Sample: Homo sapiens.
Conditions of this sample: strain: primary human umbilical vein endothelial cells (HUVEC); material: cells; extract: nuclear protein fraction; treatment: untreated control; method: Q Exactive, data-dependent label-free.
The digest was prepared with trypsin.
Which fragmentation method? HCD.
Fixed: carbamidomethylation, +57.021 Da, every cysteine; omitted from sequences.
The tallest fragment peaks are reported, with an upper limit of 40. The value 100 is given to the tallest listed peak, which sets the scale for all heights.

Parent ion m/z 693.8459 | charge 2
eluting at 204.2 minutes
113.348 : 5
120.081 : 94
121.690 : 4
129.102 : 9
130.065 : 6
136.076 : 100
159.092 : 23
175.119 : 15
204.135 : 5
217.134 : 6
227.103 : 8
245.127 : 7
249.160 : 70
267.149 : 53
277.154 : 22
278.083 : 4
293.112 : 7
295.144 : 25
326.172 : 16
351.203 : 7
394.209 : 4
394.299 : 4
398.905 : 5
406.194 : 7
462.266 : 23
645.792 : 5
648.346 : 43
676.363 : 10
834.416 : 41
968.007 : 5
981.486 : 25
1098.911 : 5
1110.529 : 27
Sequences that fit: {"LYEFWWSLSR": "very strong, 99%"}
Calculated mass: 1385.6768 Da
Share of listed intensity explained: 73%
From protein: Gem-associated protein 5 (GEMIN5, Q8TEQ6)
Protein positions: 1285-1294
Species: Homo sapiens
Observed mass: 1385.677 Da
Residues the ladder does not order: L1-Y2, S7-S9
Annotation:
113.348 : 5 [unknown]
120.081 : 94 [immonium F]
121.690 : 4 [unknown]
129.102 : 9 [unknown]
130.065 : 6 [unknown]
136.076 : 100 [immonium Y]
159.092 : 23 [immonium W]
175.119 : 15 [y1]
204.135 : 5 [unknown]
217.134 : 6 [unknown]
227.103 : 8 [unknown]
245.127 : 7 [y2-NH3]
249.160 : 70 [a2]
267.149 : 53 [unknown]
277.154 : 22 [b2]
278.083 : 4 [unknown]
293.112 : 7 [internal YE]
295.144 : 25 [unknown]
326.172 : 16 [unknown]
351.203 : 7 [unknown]
394.209 : 4 [unknown]
394.299 : 4 [unknown]
398.905 : 5 [unknown]
406.194 : 7 [b3]
462.266 : 23 [y4]
645.792 : 5 [unknown]
648.346 : 43 [y5]
676.363 : 10 [unknown]
834.416 : 41 [y6]
968.007 : 5 [unknown]
981.486 : 25 [y7]
1098.911 : 5 [unknown]
1110.529 : 27 [y8]